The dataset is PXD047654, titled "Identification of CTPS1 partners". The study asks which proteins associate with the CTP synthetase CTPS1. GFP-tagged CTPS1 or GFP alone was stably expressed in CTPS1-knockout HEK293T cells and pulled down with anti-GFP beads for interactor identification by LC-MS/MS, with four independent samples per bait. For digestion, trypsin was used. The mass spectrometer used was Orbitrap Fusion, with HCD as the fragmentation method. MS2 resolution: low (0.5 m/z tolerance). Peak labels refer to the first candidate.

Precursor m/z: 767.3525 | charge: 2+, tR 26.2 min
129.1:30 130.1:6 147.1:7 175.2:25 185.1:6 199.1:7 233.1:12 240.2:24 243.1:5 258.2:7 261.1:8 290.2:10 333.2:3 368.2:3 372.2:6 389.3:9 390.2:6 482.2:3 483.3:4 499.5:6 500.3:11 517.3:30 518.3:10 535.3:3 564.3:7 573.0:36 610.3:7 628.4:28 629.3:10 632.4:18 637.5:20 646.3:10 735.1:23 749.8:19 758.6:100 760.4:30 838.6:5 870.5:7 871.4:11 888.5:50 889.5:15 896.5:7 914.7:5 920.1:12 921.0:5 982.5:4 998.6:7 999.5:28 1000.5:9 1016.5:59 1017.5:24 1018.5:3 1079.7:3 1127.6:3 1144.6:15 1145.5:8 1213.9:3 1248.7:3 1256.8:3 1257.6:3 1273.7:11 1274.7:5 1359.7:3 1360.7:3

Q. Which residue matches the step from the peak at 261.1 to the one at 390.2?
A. It works out to 129.1, which fits glutamate (E) (residue mass 129.0).

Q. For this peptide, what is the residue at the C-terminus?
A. It is arginine (R).

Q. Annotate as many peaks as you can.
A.
- y1, 175.2
- a2, 233.1
- b2-H2O, 243.1
- b2, 261.1
- y2, 290.2
- y3, 389.3
- b3, 390.2
- y4-NH3 or b4-H2O, 500.3
- y4, 517.3
- y9++, 573.0
- b5-H2O or y10-H2O++, 628.4
- y5, 632.4
- y10++, 637.5
- b5, 646.3
- precursor-H2O++, 758.6
- y6, 760.4
- y7-H2O, 870.5
- y7-NH3, 871.4
- y7, 888.5
- y7 M+1, 889.5
- y8-H2O, 998.6
- b8-H2O or y8-NH3, 999.5
- y8, 1016.5
- b8, 1017.5
- b8 M+1, 1018.5
- y9, 1144.6
- y10-NH3, 1256.8
- y10, 1273.7
- y10 M+1, 1274.7
- b11, 1359.7
- b11 M+1, 1360.7

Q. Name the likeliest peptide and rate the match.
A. EMEKQQQDQVDR
Conf.: confident
Close rivals: none